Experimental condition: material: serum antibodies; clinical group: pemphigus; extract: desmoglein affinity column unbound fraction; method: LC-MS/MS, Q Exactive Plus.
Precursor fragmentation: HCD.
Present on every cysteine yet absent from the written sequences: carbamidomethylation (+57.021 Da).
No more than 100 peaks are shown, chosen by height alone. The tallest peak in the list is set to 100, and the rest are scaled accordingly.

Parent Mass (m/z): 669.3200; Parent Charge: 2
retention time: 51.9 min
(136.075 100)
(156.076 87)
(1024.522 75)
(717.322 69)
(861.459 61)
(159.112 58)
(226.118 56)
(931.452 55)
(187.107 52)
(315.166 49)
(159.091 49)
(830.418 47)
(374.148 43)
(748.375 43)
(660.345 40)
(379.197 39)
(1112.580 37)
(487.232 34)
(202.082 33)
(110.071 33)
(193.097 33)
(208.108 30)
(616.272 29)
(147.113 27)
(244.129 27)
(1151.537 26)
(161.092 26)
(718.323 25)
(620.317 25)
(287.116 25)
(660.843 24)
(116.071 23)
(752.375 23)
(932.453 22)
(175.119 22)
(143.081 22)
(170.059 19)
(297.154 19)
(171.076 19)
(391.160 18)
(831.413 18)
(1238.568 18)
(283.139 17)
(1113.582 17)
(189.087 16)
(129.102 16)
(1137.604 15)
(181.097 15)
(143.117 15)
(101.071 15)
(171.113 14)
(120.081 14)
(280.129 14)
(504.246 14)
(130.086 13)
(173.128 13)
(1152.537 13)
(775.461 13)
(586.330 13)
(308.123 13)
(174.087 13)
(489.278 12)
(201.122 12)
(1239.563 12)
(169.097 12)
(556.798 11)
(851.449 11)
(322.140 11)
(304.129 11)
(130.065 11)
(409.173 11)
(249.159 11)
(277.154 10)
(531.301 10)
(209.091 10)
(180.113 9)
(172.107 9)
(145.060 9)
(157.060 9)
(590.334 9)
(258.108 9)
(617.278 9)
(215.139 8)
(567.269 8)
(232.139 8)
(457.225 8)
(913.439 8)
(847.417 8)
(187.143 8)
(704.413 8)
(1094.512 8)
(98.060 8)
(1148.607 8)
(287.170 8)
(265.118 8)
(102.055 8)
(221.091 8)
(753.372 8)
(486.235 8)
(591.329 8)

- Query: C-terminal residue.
  H, that is, histidine.

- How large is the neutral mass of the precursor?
  1336.625 Da [(m/z − 1.00728) × 2].

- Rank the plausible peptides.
  VSGYTLTELSMH
Posterior probability: 90%

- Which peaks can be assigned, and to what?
  156.076 is y1+ | 287.116 is y2+ | 374.148 is y3+ | 487.232 is y4+ | 616.272 is y5+ | 717.322 is y6+ | 931.452 is y8+ | 1094.512 is y9+ | 1151.537 is y10+ | 1238.568 is y11+ | 187.107 is b2+ | 244.129 is b3+ | 913.439 is y8-H2O+ | 457.225 is y8-H2O++ | 567.269 is y10-H2O++ | 169.097 is b2-H2O+ | 226.118 is b3-H2O+ | 159.112 is a2+ | 304.129 is int(GYT-H2O) | 308.123 is int(SGY) | 322.140 is int(GYT) | 409.173 is int(SGYT) | 102.055 is E immonium | 110.071 is H immonium | 136.075 is Y immonium | 617.278 is y5+ M+1 | 718.323 is y6+ M+1 | 932.453 is y8+ M+1 | 1152.537 is y10+ M+1 | 1239.563 is y11+ M+1

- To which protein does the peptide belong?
  Immunoglobulin heavy variable 1-24 (IGHV1-24, A0A0C4DH33), residues 43 to 54.

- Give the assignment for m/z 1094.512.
  m/z: 1094.512 | Ion: y9+ | Description: the last 9 residues (YTLTELSMH), charge 1+